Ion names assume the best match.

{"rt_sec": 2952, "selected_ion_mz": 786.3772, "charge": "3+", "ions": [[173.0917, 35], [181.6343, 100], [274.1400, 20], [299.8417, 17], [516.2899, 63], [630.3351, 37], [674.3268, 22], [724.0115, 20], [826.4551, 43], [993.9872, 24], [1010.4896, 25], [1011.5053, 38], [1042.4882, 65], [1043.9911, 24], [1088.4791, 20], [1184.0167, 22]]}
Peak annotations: 516.2899 y4, 630.3351 y5, 826.4551 y7, 993.9872 y17++, 1042.4882 y18++, 173.0917 b2, 274.1400 b3
Putative peptide: TATPSFEGIHDIDM(ox)PVNPPFR
ID confidence: fairly high
PTMs: oxidation on M14
Calculated mass: 2356.1158 Da
Error: -2.5 ppm
Share of listed intensity explained: 50%
Order taken from the database: T1-A2, S5-M14, P15-V16, P18-R21

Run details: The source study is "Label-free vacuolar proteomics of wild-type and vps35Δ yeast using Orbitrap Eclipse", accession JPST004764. Sample species: Saccharomyces cerevisiae. Experimental condition: strain: BY4741; material: isolated vacuoles; genotype: wild type; time: stationary phase. The digest was prepared with trypsin. Mass spectrometer Orbitrap Eclipse, fragmentation HCD.